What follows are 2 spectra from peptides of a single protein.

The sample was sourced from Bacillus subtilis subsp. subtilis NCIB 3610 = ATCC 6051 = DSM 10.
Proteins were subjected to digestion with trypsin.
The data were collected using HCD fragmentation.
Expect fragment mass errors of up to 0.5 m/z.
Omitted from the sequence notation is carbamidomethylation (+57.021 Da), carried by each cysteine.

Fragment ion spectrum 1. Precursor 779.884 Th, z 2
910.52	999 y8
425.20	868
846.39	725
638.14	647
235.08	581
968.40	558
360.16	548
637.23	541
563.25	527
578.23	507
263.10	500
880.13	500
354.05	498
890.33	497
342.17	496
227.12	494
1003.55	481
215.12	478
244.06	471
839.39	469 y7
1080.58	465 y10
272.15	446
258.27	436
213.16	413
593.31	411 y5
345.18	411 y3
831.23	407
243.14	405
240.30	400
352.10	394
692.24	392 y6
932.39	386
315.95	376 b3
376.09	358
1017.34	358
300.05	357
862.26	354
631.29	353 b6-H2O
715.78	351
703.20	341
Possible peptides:
1) ADEYGIAM(ox)VFTGIR: 99%

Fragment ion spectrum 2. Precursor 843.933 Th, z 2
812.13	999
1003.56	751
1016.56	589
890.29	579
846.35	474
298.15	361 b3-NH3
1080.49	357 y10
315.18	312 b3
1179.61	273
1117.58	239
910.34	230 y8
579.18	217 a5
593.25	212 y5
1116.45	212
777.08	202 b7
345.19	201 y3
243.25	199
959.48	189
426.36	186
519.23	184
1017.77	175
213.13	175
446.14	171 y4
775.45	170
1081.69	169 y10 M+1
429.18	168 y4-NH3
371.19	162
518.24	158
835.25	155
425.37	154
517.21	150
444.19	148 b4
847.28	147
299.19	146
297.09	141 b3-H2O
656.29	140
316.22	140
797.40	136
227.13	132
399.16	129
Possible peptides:
1) KADEYGIAM(ox)VFTGIR: 99%

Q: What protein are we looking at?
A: Bifunctional purine biosynthesis protein PurH (purH, P12048).

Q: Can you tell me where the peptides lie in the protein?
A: KADEYGIAMVFTGIR (494-508), ADEYGIAMVFTGIR (495-508).

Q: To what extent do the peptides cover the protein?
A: The protein has 512 residues and they cover 15 of them (3%).